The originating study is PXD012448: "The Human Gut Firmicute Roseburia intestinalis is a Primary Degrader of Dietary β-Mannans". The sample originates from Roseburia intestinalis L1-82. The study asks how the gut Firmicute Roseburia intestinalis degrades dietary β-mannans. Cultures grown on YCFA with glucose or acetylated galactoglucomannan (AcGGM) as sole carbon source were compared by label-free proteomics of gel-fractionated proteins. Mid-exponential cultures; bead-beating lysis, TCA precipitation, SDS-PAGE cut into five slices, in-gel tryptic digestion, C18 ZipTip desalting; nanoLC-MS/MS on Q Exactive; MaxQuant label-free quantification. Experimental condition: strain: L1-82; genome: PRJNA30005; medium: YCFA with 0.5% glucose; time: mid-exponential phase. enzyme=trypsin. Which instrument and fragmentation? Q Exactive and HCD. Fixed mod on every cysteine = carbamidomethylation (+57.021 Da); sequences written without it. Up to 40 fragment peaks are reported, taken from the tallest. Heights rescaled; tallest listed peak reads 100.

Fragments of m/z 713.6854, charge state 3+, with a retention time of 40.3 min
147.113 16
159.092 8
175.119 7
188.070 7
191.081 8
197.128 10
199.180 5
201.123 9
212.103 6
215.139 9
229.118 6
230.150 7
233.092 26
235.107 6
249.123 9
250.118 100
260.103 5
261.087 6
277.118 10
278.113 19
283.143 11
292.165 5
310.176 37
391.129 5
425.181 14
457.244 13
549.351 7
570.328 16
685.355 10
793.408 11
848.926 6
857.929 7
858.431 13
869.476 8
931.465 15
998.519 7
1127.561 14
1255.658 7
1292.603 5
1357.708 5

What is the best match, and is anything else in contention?
1. NYFEGTATKEEALDLFYK - very high, 99%

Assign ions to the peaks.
{"147.113": "y1+", "310.176": "y2+", "457.244": "y3+", "570.328": "y4+", "685.355": "y5+", "869.476": "y7+", "998.519": "y8+", "1127.561": "y9+", "1255.658": "y10+", "793.408": "y14++", "857.929": "y15++", "931.465": "y16++", "278.113": "b2+", "425.181": "b3+", "292.165": "y2-H2O+", "848.926": "y15-H2O++", "260.103": "b2-H2O+", "261.087": "b2-NH3+", "250.118": "a2+", "201.123": "int(LD-CO)", "229.118": "int(LD)", "230.150": "int(TK)", "249.123": "int(FE-CO)", "277.118": "int(FE)", "858.431": "y15++ M+1"}

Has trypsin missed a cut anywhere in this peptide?
1 (after K9).

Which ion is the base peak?
m/z 250.118 is due to a2+, that is, the first 2 residues (NY), charge 1+, minus CO.

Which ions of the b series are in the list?
b2 and b3.